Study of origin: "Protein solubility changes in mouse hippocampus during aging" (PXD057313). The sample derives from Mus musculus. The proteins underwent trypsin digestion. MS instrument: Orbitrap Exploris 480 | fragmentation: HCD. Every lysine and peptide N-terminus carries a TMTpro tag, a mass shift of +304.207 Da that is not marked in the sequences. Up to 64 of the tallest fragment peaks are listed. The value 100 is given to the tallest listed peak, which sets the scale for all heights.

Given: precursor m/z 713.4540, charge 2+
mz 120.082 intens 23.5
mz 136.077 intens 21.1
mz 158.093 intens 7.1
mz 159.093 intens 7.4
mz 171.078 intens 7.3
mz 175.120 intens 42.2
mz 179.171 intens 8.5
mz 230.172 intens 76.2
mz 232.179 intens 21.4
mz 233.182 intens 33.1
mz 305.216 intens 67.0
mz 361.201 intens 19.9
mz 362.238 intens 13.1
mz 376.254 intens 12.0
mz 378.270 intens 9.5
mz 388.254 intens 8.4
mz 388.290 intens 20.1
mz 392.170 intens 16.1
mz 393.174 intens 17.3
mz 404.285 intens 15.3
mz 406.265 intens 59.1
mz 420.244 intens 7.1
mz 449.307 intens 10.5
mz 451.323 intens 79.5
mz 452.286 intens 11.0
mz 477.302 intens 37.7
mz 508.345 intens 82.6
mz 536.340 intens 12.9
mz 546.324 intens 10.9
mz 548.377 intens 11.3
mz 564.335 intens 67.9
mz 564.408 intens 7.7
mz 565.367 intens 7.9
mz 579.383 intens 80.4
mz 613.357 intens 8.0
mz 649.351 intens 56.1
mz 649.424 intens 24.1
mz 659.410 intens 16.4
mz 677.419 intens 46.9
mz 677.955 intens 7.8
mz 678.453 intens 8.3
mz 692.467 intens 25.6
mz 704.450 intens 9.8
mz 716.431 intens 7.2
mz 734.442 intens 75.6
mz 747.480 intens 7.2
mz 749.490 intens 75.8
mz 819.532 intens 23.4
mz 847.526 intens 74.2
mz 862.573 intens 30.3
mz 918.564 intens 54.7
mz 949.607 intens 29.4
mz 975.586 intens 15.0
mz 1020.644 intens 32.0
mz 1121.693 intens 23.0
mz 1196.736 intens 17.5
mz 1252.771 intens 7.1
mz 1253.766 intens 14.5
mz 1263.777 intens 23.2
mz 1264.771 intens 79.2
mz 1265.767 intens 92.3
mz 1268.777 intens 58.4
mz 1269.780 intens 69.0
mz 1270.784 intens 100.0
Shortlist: {"TASLGLAGK": "high"}
PTMs: only the fixed ones | Elemental formula: C51[13C]14H114N12[15N]4O18 | Calculated mass: 1424.8848 Da | Precursor error: +6.1 ppm | Share of listed intensity explained: 52% | Cleavages seen: 8 of 8 | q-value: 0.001 | Protein: Netrin receptor DCC (Dcc, P70211) | Taxon: Mus musculus
Peak annotations:
mz 120.082 intens 23.5 (none)
mz 136.077 intens 21.1 (none)
mz 158.093 intens 7.1 (none)
mz 159.093 intens 7.4 (none)
mz 171.078 intens 7.3 (none)
mz 175.120 intens 42.2 (none)
mz 179.171 intens 8.5 (none)
mz 230.172 intens 76.2 (none)
mz 232.179 intens 21.4 (none)
mz 233.182 intens 33.1 (none)
mz 305.216 intens 67.0 (cleaved tag)
mz 361.201 intens 19.9 (none)
mz 362.238 intens 13.1 (none)
mz 376.254 intens 12.0 (none)
mz 378.270 intens 9.5 (a1+)
mz 388.254 intens 8.4 (none)
mz 388.290 intens 20.1 (none)
mz 392.170 intens 16.1 (none)
mz 393.174 intens 17.3 (none)
mz 404.285 intens 15.3 (none)
mz 406.265 intens 59.1 (b1+)
mz 420.244 intens 7.1 (none)
mz 449.307 intens 10.5 (a2+)
mz 451.323 intens 79.5 (y1+)
mz 452.286 intens 11.0 (none)
mz 477.302 intens 37.7 (b2+)
mz 508.345 intens 82.6 (y2+)
mz 536.340 intens 12.9 (a3+)
mz 546.324 intens 10.9 (b3-H2O+)
mz 548.377 intens 11.3 (none)
mz 564.335 intens 67.9 (b3+)
mz 564.408 intens 7.7 (none)
mz 565.367 intens 7.9 (none)
mz 579.383 intens 80.4 (y3+)
mz 613.357 intens 8.0 (none)
mz 649.351 intens 56.1 (none)
mz 649.424 intens 24.1 (a4+)
mz 659.410 intens 16.4 (b4-H2O+)
mz 677.419 intens 46.9 (b4+)
mz 677.955 intens 7.8 (none)
mz 678.453 intens 8.3 (none)
mz 692.467 intens 25.6 (y4+)
mz 704.450 intens 9.8 (precursor-H2O++)
mz 716.431 intens 7.2 (b5-H2O+)
mz 734.442 intens 75.6 (b5+)
mz 747.480 intens 7.2 (none)
mz 749.490 intens 75.8 (y5+)
mz 819.532 intens 23.4 (a6+)
mz 847.526 intens 74.2 (b6+)
mz 862.573 intens 30.3 (y6+)
mz 918.564 intens 54.7 (b7+)
mz 949.607 intens 29.4 (y7+)
mz 975.586 intens 15.0 (b8+)
mz 1020.644 intens 32.0 (y8+)
mz 1121.693 intens 23.0 (none)
mz 1196.736 intens 17.5 (none)
mz 1252.771 intens 7.1 (none)
mz 1253.766 intens 14.5 (none)
mz 1263.777 intens 23.2 (none)
mz 1264.771 intens 79.2 (none)
mz 1265.767 intens 92.3 (none)
mz 1268.777 intens 58.4 (none)
mz 1269.780 intens 69.0 (none)
mz 1270.784 intens 100.0 (none)